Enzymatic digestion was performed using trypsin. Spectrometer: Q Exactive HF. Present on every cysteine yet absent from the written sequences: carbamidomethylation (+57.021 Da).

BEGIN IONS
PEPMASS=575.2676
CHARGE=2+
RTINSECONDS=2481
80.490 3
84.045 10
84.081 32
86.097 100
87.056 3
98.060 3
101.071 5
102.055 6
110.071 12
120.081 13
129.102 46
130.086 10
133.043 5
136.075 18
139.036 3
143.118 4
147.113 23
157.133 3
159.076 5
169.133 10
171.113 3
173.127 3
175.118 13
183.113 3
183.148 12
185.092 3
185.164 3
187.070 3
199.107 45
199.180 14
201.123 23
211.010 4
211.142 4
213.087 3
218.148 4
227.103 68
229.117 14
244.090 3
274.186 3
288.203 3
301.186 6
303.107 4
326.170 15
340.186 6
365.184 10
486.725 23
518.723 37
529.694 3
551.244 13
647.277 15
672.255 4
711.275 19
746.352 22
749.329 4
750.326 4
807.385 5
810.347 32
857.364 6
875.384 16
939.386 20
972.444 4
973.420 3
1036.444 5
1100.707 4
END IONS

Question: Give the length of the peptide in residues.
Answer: It has 10 residues.

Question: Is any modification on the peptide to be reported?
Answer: Yes, report oxidation on M8.

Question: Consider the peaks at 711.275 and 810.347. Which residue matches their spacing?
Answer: The spacing comes out at 99.072. That corresponds to valine (V), residue mass 99.068.

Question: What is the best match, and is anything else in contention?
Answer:
1. IPEVCADM(+15.99)AK, 0.99

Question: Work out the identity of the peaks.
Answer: E-H2O immonium 84.05, K-NH3 immonium 84.08, L/I immonium 86.10, E immonium 102.06, y_1-H2O 129.10, y_1-NH3 130.09, C(cam) immonium 133.04, y_1 147.11, a_2 183.15, y_2-NH3 201.12, b_2 211.14, y_2 218.15, y_3-CH4SO 301.19, int PEV 326.17, b_3 340.19, y_3 365.18, y_9-CH4SO^2 486.73, y_9^2 518.72, y_5 551.24, y_6-CH4SO 647.28, int PEVCAD 672.26, y_6 711.28, y_7-CH4SO 746.35, y_7 810.35, y_8-CH4SO 875.38, y_8 939.39, y_9-CH4SO 972.44, y_9 1036.44

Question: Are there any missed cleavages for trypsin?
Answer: No missed sites.